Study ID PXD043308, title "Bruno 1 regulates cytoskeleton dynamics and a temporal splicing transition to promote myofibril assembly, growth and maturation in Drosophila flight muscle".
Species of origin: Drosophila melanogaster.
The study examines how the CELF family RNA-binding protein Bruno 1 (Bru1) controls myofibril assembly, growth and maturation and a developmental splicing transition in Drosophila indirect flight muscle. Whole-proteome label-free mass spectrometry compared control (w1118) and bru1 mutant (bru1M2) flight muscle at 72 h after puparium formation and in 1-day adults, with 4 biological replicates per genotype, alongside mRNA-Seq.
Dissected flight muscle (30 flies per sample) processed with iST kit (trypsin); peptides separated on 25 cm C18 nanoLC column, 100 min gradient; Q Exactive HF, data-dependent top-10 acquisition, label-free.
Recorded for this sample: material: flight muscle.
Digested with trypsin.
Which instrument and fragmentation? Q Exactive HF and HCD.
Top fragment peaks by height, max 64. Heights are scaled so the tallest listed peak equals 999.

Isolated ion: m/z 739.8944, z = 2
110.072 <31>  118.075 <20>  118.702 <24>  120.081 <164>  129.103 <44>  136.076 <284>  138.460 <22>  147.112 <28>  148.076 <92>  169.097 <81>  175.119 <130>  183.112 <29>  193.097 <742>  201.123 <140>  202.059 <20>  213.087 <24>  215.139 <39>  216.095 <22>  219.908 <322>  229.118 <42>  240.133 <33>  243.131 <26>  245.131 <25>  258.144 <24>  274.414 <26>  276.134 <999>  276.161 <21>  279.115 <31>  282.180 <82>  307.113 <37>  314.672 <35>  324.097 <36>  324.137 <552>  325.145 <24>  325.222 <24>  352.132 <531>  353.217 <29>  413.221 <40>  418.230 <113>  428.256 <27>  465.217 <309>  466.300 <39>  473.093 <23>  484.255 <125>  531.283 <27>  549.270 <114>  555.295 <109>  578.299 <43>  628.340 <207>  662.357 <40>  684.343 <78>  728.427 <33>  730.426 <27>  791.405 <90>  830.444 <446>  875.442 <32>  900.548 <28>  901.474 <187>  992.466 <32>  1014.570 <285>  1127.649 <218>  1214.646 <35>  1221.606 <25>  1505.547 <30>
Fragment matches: y1 +K at 147.112; y4 +AAE at 418.230; y5 +M at 549.270; y6 +I at 662.357; y8 +PA at 830.444; y9 +A at 901.474; y10 +L at 1014.570; y11 +I at 1127.649; b2 +[Carbamidomethyl]-YM at 352.132; b3 +I at 465.217; b4 +L at 578.299; y1-H2O at 129.103; y2-H2O at 258.144; a1 at 193.097; a2 at 324.137; internal AP at 169.097; internal APA at 240.133; internal MI at 245.131; internal LAP at 282.180; internal LAPA at 353.217; internal PAIM at 413.221; internal PAIMA at 484.255; internal PAIMAA at 555.295; Y immonium at 136.076
Best candidate: [Carbamidomethyl]-YMILAPAIMAAEK
Confidence: favoured
Observed mass: 1477.774 Da